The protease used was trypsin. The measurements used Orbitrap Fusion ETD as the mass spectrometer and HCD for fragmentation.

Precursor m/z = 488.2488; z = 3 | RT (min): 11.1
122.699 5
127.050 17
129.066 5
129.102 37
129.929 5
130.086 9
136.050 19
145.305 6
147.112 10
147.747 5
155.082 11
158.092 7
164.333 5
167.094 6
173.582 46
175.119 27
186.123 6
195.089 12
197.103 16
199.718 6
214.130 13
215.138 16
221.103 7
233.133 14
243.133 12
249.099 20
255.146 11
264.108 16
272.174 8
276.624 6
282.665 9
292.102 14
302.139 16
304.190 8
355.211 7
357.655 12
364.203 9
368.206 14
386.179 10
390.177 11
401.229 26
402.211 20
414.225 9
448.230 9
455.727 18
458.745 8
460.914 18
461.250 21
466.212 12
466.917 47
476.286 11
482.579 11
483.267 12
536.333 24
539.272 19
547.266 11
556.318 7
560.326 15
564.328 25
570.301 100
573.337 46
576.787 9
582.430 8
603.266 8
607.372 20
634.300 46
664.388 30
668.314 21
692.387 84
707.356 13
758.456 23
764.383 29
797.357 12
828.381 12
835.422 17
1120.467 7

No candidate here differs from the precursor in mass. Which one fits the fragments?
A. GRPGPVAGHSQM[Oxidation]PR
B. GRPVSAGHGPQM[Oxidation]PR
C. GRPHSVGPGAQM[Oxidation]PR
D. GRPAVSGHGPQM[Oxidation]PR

Option A.

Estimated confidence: firm, 99%
Peak labels: 158.092 y1-NH3+, 175.119 y1+, 197.103 b2-NH3+, 214.130 b2+, 233.133 b5++, 255.146 y2-NH3+, 272.174 y2+, 282.665 b6++, 355.211 y3-CH4SO+, 368.206 b4+, 386.179 y6++, 448.230 b5-NH3+, 458.745 b10++, 466.917 precursor-CH4SO+++, 482.579 precursor-NH3+++, 483.267 y4-CH4SO+, 536.333 a6+, 539.272 y10-H2O++, 547.266 y4+, 564.328 b6+, 570.301 y5-CH4SO+, 576.787 y11++, 634.300 y5+, 664.388 a8+, 692.387 b8+, 707.356 y6-CH4SO+, 764.383 y7-CH4SO+, 828.381 y7+, 835.422 y8-CH4SO+